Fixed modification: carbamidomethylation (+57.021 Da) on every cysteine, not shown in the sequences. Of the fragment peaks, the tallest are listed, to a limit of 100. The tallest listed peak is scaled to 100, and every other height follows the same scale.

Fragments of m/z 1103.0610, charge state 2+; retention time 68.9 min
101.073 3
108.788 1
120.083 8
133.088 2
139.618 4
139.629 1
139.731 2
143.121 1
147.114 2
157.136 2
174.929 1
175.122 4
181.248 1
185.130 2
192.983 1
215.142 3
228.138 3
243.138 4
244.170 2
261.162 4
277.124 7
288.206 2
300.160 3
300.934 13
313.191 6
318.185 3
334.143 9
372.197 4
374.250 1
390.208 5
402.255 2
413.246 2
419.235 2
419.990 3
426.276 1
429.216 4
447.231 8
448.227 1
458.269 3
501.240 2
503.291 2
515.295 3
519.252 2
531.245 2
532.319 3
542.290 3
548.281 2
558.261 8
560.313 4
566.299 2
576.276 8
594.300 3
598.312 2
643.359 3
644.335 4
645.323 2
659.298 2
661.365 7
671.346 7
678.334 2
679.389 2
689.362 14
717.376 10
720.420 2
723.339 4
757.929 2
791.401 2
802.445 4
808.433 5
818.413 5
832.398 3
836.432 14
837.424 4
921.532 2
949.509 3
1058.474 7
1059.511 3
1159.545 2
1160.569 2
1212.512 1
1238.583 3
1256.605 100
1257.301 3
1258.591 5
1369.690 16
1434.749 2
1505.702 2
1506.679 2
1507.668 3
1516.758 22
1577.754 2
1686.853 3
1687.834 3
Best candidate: ELFEGIFIPTPEDWENLR (99%)
PTMs: none; Elemental formula: C103H149N23O31; Monoisotopic mass: 2204.0790 Da; Mass error: +12.9 ppm; Explained intensity: 68%; Backbone bonds with an ion: 14 of 17; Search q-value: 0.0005; Measured neutral mass: 2204.107 Da; Stretches of unproven order: E1-L2, P11-E12, W14-E15
Fragment assignments:
  120.083 imm(F)
  175.122 y1
  215.142 a2
  228.138 int(NL)
  243.138 b2
  261.162 int(LF)
  277.124 int(FE)
  288.206 y2
  300.160 int(EGI)
  318.185 int(GIF)
  334.143 int(FEG)
  372.197 b3-H2O
  374.250 int(IFI)
  390.208 b3
  402.255 y3
  447.231 int(LFEG)
  501.240 b4-H2O
  519.252 b4
  548.281 a5
  558.261 b5-H2O
  576.276 b5
  661.365 a6
  671.346 b6-H2O
  689.362 b6
  717.376 y5
  808.433 a7
  818.413 b7-H2O
  832.398 y6
  836.432 b7
  949.509 b8
  1058.474 y8
  1159.545 y9
  1238.583 y10-H2O
  1256.605 y10
  1369.690 y11
  1516.758 y12
  1686.853 y14

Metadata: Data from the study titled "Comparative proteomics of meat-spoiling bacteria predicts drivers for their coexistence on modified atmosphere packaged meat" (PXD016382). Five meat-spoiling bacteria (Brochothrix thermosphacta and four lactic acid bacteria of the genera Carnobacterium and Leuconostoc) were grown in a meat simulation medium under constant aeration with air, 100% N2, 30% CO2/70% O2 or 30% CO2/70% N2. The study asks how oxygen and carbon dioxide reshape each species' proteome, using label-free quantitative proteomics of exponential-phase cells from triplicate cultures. Recorded for this sample: material: bacterial cells; medium: meat simulation medium; time: exponential growth phase. enzyme=trypsin. Mass spectrometer Q Exactive HF-X, fragmentation HCD.